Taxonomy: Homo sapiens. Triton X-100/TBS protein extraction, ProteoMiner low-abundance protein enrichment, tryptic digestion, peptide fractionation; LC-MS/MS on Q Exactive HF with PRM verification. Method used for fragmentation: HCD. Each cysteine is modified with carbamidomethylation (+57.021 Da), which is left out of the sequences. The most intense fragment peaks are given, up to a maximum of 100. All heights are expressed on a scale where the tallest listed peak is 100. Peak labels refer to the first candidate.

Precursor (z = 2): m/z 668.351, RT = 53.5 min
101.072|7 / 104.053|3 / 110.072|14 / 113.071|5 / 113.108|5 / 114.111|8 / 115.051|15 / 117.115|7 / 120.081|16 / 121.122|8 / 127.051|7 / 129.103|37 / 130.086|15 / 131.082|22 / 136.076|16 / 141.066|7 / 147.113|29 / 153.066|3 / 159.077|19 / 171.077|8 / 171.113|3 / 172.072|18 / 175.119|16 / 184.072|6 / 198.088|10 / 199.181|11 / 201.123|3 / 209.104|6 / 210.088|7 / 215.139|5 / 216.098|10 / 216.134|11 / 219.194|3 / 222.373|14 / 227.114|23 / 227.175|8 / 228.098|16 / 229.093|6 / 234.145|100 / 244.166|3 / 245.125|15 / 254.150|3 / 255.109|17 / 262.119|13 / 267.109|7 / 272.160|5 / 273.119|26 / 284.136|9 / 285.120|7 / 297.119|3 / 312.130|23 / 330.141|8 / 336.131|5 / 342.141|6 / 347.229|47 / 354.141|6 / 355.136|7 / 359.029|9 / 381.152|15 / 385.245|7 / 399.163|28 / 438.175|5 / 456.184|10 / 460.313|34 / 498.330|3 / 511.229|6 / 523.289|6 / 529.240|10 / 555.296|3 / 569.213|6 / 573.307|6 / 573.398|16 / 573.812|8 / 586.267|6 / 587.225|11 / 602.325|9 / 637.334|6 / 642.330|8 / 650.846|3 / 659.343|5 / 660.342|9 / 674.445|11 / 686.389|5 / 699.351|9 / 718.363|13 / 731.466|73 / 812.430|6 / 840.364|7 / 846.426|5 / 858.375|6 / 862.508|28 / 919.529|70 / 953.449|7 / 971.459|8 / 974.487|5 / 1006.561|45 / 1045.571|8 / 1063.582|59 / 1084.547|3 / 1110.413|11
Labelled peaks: y1 147.11, y2 234.15, y3 347.23, y4 460.31, y5 573.40, y6 674.45, y7 731.47, y8 862.51, y9 919.53, y10 1006.56, y11 1063.58, b2 115.05, b3 172.07, b4 273.12, b5 330.14, y1-H2O 129.10, y1-NH3 130.09, y2-H2O 216.13, y11-H2O 1045.57, y11-H2O++ 523.29, y12-H2O++ 573.81, y13-H2O++ 602.33, b4-H2O 255.11, b5-H2O 312.13, b6-H2O 399.16, b7-H2O 456.18, b8-H2O 587.23, b11-H2O 858.38, b12-H2O 971.46, b13-H2O 1084.55, a4 245.13, precursor-H2O++ 659.34, internal GT-CO 131.08, internal GT-H2O 141.07, internal GT 159.08, internal GGT-H2O 198.09, internal LL-CO 199.18, internal LS 201.12, internal TL 215.14, internal GGT 216.10, internal LL 227.18, internal GTL-H2O 254.15, internal GTL 272.16, internal GTLL 385.25, M immonium 104.05
Likeliest peptide: GGGTGSGMGTLLLSK (0.50); or GGGTGSGMGTLLISK (0.50)
Precursor neutral mass: 1334.687 Da